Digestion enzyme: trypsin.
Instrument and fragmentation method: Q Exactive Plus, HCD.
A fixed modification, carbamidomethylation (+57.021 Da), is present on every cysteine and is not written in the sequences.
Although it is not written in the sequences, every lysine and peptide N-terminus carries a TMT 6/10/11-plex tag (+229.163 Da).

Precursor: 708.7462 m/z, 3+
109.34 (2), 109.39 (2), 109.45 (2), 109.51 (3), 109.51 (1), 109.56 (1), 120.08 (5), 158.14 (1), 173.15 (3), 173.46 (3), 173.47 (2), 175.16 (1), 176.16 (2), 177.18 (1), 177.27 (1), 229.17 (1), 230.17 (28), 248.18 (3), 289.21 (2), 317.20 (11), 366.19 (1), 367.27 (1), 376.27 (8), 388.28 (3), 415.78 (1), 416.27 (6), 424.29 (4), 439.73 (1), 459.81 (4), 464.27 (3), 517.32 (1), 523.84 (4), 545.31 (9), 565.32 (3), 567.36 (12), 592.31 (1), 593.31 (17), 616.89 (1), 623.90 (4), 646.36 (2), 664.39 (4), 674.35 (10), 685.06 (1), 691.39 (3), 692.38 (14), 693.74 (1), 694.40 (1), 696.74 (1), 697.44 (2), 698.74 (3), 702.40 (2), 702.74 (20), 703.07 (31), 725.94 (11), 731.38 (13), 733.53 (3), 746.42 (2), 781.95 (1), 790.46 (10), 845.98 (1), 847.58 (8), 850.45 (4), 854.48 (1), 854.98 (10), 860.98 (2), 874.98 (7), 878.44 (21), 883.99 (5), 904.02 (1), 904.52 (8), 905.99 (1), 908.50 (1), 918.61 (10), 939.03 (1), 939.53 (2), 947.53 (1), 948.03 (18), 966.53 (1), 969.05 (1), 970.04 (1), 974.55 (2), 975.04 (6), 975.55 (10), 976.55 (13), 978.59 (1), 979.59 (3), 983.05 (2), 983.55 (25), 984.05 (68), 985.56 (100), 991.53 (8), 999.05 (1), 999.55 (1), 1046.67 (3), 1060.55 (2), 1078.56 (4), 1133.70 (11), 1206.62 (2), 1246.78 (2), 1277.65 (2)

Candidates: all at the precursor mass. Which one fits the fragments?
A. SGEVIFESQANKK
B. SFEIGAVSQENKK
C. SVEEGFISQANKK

C fits best. Matching the b and y ions to the spectrum gives 18 for A, 11 for B and 29 for C.

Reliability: 99%
Marked peaks: 120.08 is imm. F, 230.17 is whole tag, 289.21 is a(1), 317.20 is b(1), 367.27 is y(2)^2, 376.27 is y(1), 388.28 is a(2), 415.78 is y(3)-NH3^2, 416.27 is b(2), 424.29 is y(3)^2, 459.81 is y(4)^2, 517.32 is a(3), 523.84 is y(5)^2, 545.31 is b(3), 567.36 is y(6)^2, 623.90 is y(7)^2, 646.36 is a(4), 674.35 is b(4), 697.44 is y(8)^2, 702.74 is prec-H2O^3, 703.07 is prec-NH3^3, 725.94 is y(9)^2, 731.38 is b(5), 733.53 is y(2), 781.95 is y(10)-NH3^2, 790.46 is y(10)^2, 845.98 is y(11)-H2O^2, 847.58 is y(3), 850.45 is a(6), 854.98 is y(11)^2, 874.98 is b(12)^2, 878.44 is b(6), 904.52 is y(12)^2, 918.61 is y(4), 991.53 is b(7), 1046.67 is y(5), 1060.55 is b(8)-H2O, 1078.56 is b(8), 1133.70 is y(6), 1206.62 is b(9), 1246.78 is y(7), 1277.65 is b(10)